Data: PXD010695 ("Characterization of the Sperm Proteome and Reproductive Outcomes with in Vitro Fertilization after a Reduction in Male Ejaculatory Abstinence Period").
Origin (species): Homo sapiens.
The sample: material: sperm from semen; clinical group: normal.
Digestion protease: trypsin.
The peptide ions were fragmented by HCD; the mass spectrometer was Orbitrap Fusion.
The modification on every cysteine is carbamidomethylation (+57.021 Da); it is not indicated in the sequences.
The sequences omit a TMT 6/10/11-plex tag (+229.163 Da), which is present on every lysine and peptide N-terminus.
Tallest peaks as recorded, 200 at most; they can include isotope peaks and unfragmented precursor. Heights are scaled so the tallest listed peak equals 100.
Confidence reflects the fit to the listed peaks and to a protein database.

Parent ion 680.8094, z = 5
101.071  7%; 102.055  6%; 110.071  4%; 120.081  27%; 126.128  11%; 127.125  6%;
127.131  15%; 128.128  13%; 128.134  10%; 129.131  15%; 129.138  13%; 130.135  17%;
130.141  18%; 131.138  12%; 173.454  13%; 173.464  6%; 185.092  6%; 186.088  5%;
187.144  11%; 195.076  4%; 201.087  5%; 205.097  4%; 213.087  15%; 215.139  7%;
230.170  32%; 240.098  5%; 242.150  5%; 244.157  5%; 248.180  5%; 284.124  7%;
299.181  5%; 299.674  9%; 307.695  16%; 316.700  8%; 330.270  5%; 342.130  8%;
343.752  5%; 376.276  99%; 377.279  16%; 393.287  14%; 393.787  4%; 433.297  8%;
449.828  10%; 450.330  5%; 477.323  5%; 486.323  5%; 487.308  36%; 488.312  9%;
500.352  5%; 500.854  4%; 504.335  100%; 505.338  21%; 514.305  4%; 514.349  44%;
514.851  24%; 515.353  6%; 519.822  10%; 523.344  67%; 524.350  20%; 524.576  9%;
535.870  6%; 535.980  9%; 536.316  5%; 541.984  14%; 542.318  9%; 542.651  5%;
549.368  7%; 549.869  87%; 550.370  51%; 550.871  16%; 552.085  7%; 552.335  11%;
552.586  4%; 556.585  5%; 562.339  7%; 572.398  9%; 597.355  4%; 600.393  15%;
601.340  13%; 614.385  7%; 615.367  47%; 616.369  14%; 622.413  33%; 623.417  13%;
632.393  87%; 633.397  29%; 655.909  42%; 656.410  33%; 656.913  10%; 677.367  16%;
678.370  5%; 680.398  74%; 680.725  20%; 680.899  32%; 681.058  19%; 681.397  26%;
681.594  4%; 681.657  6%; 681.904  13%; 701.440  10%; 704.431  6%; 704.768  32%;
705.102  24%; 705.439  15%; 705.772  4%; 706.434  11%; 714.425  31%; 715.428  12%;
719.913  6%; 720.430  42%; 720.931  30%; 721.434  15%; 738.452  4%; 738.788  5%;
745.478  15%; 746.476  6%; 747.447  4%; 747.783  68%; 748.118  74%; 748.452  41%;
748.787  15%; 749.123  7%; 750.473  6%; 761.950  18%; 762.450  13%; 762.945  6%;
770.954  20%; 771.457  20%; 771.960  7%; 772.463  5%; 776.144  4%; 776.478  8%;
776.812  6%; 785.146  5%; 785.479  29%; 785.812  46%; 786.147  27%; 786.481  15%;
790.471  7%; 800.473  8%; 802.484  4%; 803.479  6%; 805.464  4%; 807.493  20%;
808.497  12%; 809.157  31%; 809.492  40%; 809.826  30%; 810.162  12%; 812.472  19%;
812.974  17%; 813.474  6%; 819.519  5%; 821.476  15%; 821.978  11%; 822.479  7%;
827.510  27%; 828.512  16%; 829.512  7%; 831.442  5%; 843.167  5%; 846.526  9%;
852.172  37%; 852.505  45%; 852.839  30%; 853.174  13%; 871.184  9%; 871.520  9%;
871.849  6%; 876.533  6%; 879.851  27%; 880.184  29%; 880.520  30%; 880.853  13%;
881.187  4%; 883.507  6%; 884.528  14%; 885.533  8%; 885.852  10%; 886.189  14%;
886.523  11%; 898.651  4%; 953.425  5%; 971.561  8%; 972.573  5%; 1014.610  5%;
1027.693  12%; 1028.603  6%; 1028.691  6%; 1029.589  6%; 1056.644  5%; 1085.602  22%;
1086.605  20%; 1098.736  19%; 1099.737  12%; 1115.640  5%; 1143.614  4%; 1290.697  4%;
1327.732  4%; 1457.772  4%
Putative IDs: {"KVVLEAPDETTLKELAETLQQK": 0.99}
Formula: C141[13C]16H267N31[15N]4O46
Explained intensity: 66%
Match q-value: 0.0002
Organism: Homo sapiens
Neutral mass: 3399.011 Da
Interpreted peaks: 376.276 is y_1 | 504.335 is y_2 | 632.393 is y_3 | 316.700 is y_3 2+ | 745.478 is y_4 | 846.526 is y_5 | 343.752 is b_2 2+ | 393.287 is b_3 2+ | 898.651 is b_4 | 449.828 is b_4 2+ | 1027.693 is b_5 | 514.349 is b_5 2+ | 1098.736 is b_6 | 549.869 is b_6 2+ | 655.909 is b_8 2+ | 720.430 is b_9 2+ | 770.954 is b_10 2+ | 821.476 is b_11 2+ | 1056.644 is b_13 2+ | 704.768 is b_13 3+ | 747.783 is b_14 3+ | 785.479 is b_15 3+ | 809.157 is b_16 3+ | 852.172 is b_17 3+ | 885.852 is b_18 3+ | 486.323 is y_2-H2O | 487.308 is y_2-NH3 | 244.157 is y_2-NH3 2+ | 614.385 is y_3-H2O | 615.367 is y_3-NH3 | 1028.603 is y_7-H2O | 1029.589 is y_7-NH3 | 761.950 is b_10-H2O 2+ | 812.472 is b_11-H2O 2+ | 185.092 is internal-PD-CO | 187.144 is internal-TL-CO | 201.087 is internal-EA | 213.087 is internal-PD | 215.139 is internal-TL | 242.150 is internal-LQ | 284.124 is internal-APD | 342.130 is internal-PDE | 572.398 is internal-TLK | 600.393 is internal-LKE | 701.440 is internal-TLKE | 101.071 is imm. Q | 102.055 is imm. E | 230.170 is intact tag | 126.128 is tag reporter | 127.125 is tag reporter | 127.131 is tag reporter | 128.128 is tag reporter | 128.134 is tag reporter | 129.131 is tag reporter | 129.138 is tag reporter | 130.135 is tag reporter | 130.141 is tag reporter | 131.138 is tag reporter | 377.279 is y_1 iso1 | 393.787 is b_3 2+ iso1 | 450.330 is b_4 2+ iso1 | 488.312 is y_2-NH3 iso1 | 505.338 is y_2 iso1 | 514.851 is b_5 2+ iso1 | 515.353 is b_5 2+ iso2 | 550.370 is b_6 2+ iso1 | 550.871 is b_6 2+ iso2 | 616.369 is y_3-NH3 iso1 | 633.397 is y_3 iso1 | 656.410 is b_8 2+ iso1 | 656.913 is b_8 2+ iso2 | 705.102 is b_13 3+ iso1 | 705.439 is b_13 3+ iso2 | 705.772 is b_13 3+ iso3 | 720.931 is b_9 2+ iso1 | 721.434 is b_9 2+ iso2 | 746.476 is y_4 iso1 | 748.118 is b_14 3+ iso1 | 748.452 is b_14 3+ iso2 | 748.787 is b_14 3+ iso3 | 762.450 is b_10-H2O 2+ iso1 | 762.945 is b_10-H2O 2+ iso2 | 771.457 is b_10 2+ iso1 | 771.960 is b_10 2+ iso2 | 772.463 is b_10 2+ iso3 | 785.812 is b_15 3+ iso1 | 786.147 is b_15 3+ iso2 | 786.481 is b_15 3+ iso3 | 809.492 is b_16 3+ iso1 | 809.826 is b_16 3+ iso2 | 810.162 is b_16 3+ iso3 | 812.974 is b_11-H2O 2+ iso1 | 813.474 is b_11-H2O 2+ iso2 | 821.978 is b_11 2+ iso1 | 822.479 is b_11 2+ iso2 | 852.505 is b_17 3+ iso1 | 852.839 is b_17 3+ iso2 | 853.174 is b_17 3+ iso3 | 886.189 is b_18 3+ iso1 | 886.523 is b_18 3+ iso2 | 1028.691 is b_5 iso1 | 1099.737 is b_6 iso1